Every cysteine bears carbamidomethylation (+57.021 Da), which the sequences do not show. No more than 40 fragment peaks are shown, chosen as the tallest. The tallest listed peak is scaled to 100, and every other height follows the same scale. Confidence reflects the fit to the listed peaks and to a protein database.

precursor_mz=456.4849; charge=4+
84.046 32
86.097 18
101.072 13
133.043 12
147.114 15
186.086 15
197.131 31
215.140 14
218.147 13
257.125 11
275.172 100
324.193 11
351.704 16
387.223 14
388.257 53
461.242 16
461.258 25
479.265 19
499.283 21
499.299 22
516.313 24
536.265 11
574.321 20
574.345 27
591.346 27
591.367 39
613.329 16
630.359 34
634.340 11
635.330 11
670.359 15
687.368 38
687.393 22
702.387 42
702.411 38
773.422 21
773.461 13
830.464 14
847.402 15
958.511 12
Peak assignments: y1 +K 147.114 | y2 +A 218.147 | y3 +G 275.172 | y4 +I 388.257 | y5 +Q 516.313 | y6 +N 630.359 | y7 +G 687.368 | y8 +C 847.402 | b4 479.265 | y5-NH3 499.283 | y6-NH3 613.329 | y7-NH3 670.359 | b3-H2O 324.193 | b4-H2O 461.258 | b5-H2O 574.345 | b6-H2O 702.387 | b6-H2O^2 351.704 | b7-H2O 773.422 | b7-H2O^2 387.223 | b8-H2O 830.464 | b9-H2O 958.511 | a2 215.140 | internal-GQ 186.086 | internal-QAG 257.125 | E-H2O immonium 84.046 | L/I immonium 86.097 | Q immonium 101.072 | C(cam) immonium 133.043
Peptide call: EIVHIQAGQCGNQIGAK
Estimated probability: 0.50
Other possibilities: EIVHLQAGQCGNQIGAK (prob. 0.50)
Neutral mass: 1821.910 Da

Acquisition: The sample comes from Homo sapiens. Sample conditions: strain: 201B7 induced pluripotent stem cell line (passage 32); material: cell lysate tryptic digest. Proteins were digested with trypsin. The mass spectrometer used for acquisition was TripleTOF 5600.